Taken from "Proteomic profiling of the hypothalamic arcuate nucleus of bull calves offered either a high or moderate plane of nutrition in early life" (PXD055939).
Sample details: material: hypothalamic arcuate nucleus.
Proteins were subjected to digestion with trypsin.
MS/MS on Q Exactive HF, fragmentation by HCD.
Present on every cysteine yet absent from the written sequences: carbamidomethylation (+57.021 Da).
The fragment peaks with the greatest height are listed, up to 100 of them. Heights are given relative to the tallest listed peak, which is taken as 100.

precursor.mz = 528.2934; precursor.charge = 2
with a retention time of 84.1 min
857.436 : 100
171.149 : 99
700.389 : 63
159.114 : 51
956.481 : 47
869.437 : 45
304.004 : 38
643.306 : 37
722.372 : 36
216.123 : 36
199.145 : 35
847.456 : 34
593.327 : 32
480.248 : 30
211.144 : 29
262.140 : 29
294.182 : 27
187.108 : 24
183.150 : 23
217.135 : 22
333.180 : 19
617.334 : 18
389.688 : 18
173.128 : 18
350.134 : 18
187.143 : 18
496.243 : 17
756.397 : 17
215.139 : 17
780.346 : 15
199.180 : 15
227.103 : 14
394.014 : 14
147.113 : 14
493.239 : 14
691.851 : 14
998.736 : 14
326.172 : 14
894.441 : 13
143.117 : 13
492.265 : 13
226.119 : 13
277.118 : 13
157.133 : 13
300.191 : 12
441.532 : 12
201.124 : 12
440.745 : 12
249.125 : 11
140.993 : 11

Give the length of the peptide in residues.
Its length is 9 residues.

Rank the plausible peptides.
VVTLFSDFK, probability 0.99

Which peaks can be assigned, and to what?
147.113 = y1, 294.182 = y2, 496.243 = y4, 643.306 = y5, 756.397 = y6, 857.436 = y7, 199.145 = b2, 300.191 = b3, 171.149 = a2, 350.134 = FSD internal

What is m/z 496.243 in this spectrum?
mz=496.243; ion=y4; description=the last 4 residues (SDFK), charge 1+

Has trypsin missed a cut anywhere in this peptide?
It has none.